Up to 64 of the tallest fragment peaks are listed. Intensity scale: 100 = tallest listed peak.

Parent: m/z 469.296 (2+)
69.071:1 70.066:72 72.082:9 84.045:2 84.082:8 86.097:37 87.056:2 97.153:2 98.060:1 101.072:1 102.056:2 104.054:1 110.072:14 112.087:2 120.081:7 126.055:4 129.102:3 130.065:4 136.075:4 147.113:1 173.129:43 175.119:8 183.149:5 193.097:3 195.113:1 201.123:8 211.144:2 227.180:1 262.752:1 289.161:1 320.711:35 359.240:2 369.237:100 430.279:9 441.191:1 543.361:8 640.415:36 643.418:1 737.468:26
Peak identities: {"175.119": "y1", "359.240": "y3", "430.279": "y4", "543.361": "y5", "640.415": "y6", "320.711": "y6^2+", "737.468": "y7", "369.237": "y7^2+", "201.123": "b2", "173.129": "a2", "183.149": "int IP-CO", "195.113": "int PP", "211.144": "int IP", "70.066": "P immonium", "86.097": "L/I immonium", "112.087": "R-NH3 immonium"}
Possible peptides: {"SIPPLAALR": "99%"}
Modifications: none; Monoisotopic mass: 936.5757 Da; Backbone bonds with an ion: 6 of 8; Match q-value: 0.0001; Observed mass: 936.577 Da; Order not shown by the fragments: S1-I2, A7-L8

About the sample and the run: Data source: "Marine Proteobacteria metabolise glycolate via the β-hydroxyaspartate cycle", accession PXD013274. Taxon: Paracoccus denitrificans PD1222. Recorded for this sample: strain: PD1222; material: cells; time: mid-exponential phase; extract: SDS lysate, tryptic peptides (SP3). The peptides come from proteins digested with trypsin. Instrument = Q Exactive.